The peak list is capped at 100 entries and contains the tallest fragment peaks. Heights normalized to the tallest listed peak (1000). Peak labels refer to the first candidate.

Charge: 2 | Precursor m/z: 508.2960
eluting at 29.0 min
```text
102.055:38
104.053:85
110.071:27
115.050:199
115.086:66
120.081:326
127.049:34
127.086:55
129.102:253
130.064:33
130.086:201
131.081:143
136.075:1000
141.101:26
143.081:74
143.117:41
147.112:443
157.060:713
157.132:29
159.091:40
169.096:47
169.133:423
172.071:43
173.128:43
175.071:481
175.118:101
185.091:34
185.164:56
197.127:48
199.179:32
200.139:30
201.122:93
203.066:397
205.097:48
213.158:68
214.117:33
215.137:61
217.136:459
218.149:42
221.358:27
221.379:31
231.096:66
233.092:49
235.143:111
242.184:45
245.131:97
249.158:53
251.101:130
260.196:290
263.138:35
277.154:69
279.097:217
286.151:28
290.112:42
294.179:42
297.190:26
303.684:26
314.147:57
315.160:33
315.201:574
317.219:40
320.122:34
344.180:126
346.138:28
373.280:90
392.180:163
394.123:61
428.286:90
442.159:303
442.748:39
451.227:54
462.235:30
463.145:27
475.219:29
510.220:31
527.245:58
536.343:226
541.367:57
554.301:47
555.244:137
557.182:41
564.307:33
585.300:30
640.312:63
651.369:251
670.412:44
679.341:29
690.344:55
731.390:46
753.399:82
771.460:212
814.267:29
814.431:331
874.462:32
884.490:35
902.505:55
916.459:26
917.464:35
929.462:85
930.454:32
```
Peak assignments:
y3 315.201
a2 217.136
y1 147.112
y1-H2O 129.102
y7 771.460
y1-NH3 130.086
internal TEI 344.180
b2 245.131
y2-NH3 201.122
y4 428.286
M immonium 104.053
y5 541.367
y8 902.505
y6 670.412
y2 218.149
y8-H2O++ 442.748
E immonium 102.055
y8-H2O 884.490
y2-H2O 200.139
b4 475.219
y3-H2O 297.190
Hits:
- IMTEILPAK: 99%
PTMs: none
Formula: C46H82N10O13S
Calculated monoisotopic mass: 1014.5784 Da
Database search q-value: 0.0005
Precursor neutral mass: 1014.577 Da
Order not fixed by the main ion series: none

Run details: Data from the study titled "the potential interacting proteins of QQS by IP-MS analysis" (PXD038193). Sample origin: Arabidopsis thaliana. Recorded for this sample: material: anthers; time: flower stage 12-15; genotype: QQS overexpression (35S:QQS-Flag); extract: anti-FLAG immunoprecipitation. Proteins were proteolysed with trypsin. Acquisition details: instrument LTQ, fragmentation HCD.